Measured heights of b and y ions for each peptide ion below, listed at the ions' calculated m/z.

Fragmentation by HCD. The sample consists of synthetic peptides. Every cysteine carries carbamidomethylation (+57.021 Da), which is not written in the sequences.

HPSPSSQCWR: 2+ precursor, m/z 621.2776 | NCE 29
(175.1190 3.37) y1, (235.1190 100.00) b2, (322.1510 2.90) b3, (460.7058 39.94) y7 2+, (504.2218 4.97) y8 2+
(552.7482 34.13) y9 2+, (736.3195 4.57) y5, (823.3516 5.26) y6, (920.4043 62.99) y7, (1007.4363 65.33) y8
(1104.4891 48.97) y9

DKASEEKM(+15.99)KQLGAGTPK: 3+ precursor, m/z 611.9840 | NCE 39
(147.1128 22.16) y1, (244.1292 18.31) b2, (244.1656 100.00) y2, (315.1663 17.20) b3, (345.2133 5.07) y3
(402.1983 1.70) b4, (402.2347 2.21) y4, (450.2691 1.36) y9 2+, (473.2718 3.52) y5, (530.2933 22.55) y6
(587.8343 2.23) y11 2+, (643.3774 16.30) y7, (660.2835 2.74) b6, (760.3929 6.01) y14 2+, (771.4359 8.64) y8
(788.3785 3.53) b7, (795.9114 6.12) y15 2+, (899.5309 6.84) y9

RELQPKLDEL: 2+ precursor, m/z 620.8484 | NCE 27
(132.1019 0.99) y1, (261.1445 3.63) y2, (286.1510 2.44) b2, (312.6768 0.66) b5 2+, (376.1714 4.57) y3
(376.7243 4.03) b6 2+, (399.2350 7.34) b3, (433.2664 31.20) b7 2+, (489.2555 4.82) y4, (490.7798 54.59) b8 2+
(527.2936 100.00) b4, (555.3011 32.74) b9 2+, (617.3505 3.22) y5, (624.3464 5.33) b5, (714.4033 28.37) y6
(752.4413 31.45) b6, (842.4618 0.73) y7, (865.5254 12.96) b7, (955.5459 0.86) y8, (980.5524 9.72) b8
(1084.5885 0.97) y9, (1109.5950 0.80) b9

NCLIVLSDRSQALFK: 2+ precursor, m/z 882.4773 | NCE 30
(147.1128 22.96) y1, (275.0808 73.93) b2, (294.1812 39.87) y2, (388.1649 100.00) b3, (407.2653 10.73) y3
(478.3024 7.73) y4, (501.2490 46.63) b4, (600.3174 19.51) b5, (632.3564 5.73) y11 2+, (643.8297 8.34) b11 2+
(679.3483 26.90) b12 2+, (688.8984 6.99) y12 2+, (693.3930 4.35) y6, (713.4014 7.15) b6, (735.8903 7.35) b13 2+
(745.4405 14.39) y13 2+, (809.4245 2.18) b14 2+, (825.4558 10.24) y14 2+, (849.4941 20.86) y7, (915.4604 2.01) b8
(964.5211 10.18) y8, (1051.5531 46.73) y9, (1158.5936 2.48) b10, (1164.6372 52.78) y10, (1263.7056 75.24) y11
(1286.6521 10.38) b11, (1357.6892 15.56) b12, (1376.7897 42.41) y12, (1470.7733 39.23) b13, (1489.8737 14.26) y13
(1617.8418 10.77) b14

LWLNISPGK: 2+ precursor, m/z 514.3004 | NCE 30
(147.1128 33.79) y1, (204.1343 5.34) y2, (300.1707 57.91) b2, (301.1870 54.44) y3, (388.2191 33.40) y4
(615.3461 36.87) y6, (728.4301 100.00) y7, (914.5094 10.64) y8

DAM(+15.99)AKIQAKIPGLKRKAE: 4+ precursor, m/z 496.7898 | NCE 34
(148.0604 18.12) y1, (187.0713 23.03) b2, (219.0975 1.27) y2, (300.1871 1.28) y8 3+, (316.1979 0.77) y5 2+
(334.1067 10.46) b3, (372.7400 1.78) y6 2+, (380.5801 0.78) y10 3+, (401.2507 2.76) y7 2+, (404.2592 2.15) y11 3+
(405.1439 3.29) b4, (446.9454 1.09) y12 3+, (449.7771 100.00) y8 2+, (484.6401 8.14) y13 3+, (487.2604 1.22) b9 2+
(503.2936 5.28) y4, (506.3191 17.81) y9 2+, (527.3384 14.15) y14 3+, (533.2388 1.51) b5, (543.8024 1.12) b10 2+
(551.0175 41.53) y15 3+, (570.3666 7.22) y10 2+, (600.0292 34.52) y16 3+, (605.8851 14.29) y11 2+, (623.7083 2.12) y17 3+
(631.3886 4.97) y5, (646.3229 2.37) b6, (669.9144 10.44) y12 2+, (726.4565 12.87) y13 2+, (744.4727 1.48) y6
(790.5040 2.12) y14 2+, (801.4941 4.75) y7, (826.0225 0.92) y15 2+, (845.4186 1.61) b8, (898.5469 31.40) y8
(899.5402 14.12) y16 2+, (1011.6309 1.31) y9

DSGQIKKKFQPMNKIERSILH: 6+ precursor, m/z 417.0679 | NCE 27
(156.0768 100.00) y1, (203.0663 21.24) b2, (269.1608 12.79) y2, (289.8398 23.79) y7 3+, (313.1927 9.14) y5 2+
(332.5381 10.89) y8 3+, (370.5524 14.33) y9 3+, (377.7140 71.68) y6 2+, (387.5523 4.20) b10 3+, (414.2325 21.52) y10 3+
(434.2560 88.82) y7 2+, (446.5835 93.95) y11 3+, (469.2769 6.34) y4, (498.3035 24.19) y8 2+, (538.2925 9.05) y13 3+
(555.3250 55.42) y9 2+, (580.9908 10.53) y14 3+, (620.8452 13.71) y10 2+, (623.6891 16.41) y15 3+, (666.3874 10.16) y16 3+
(669.3715 44.75) y11 2+, (806.9351 5.30) y13 2+, (867.5047 6.95) y7

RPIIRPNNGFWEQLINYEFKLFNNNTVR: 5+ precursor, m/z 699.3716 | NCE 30
(175.1190 10.99) y1, (274.1874 2.60) y2, (375.2350 3.32) y3, (451.2509 6.43) b11 3+, (489.2780 5.32) y4
(494.2651 10.53) b12 3+, (509.7989 5.79) b9 2+, (536.9513 2.46) b13 3+, (553.3093 7.93) y9 2+, (574.6460 4.04) b14 3+
(583.3331 56.64) b10 2+, (591.3090 3.15) y14 3+, (603.3209 7.40) y5, (612.3407 4.43) b15 3+, (626.8435 18.81) y10 2+
(676.3727 62.55) b11 2+, (691.3647 26.46) y11 2+, (717.3638 18.73) y6, (740.8940 60.25) b12 2+, (772.8964 33.25) y12 2+
(804.9233 100.00) b13 2+, (829.9179 76.03) y13 2+, (839.4448 4.22) b20 3+, (861.4653 58.89) b14 2+, (864.4323 30.76) y7
(886.4600 31.49) y14 2+, (918.0074 9.34) b15 2+, (943.0020 8.73) y15 2+, (975.0289 3.27) b16 2+, (977.5163 24.77) y8
(1105.6113 7.67) y9, (1252.6797 4.80) y10, (1381.7223 2.52) y11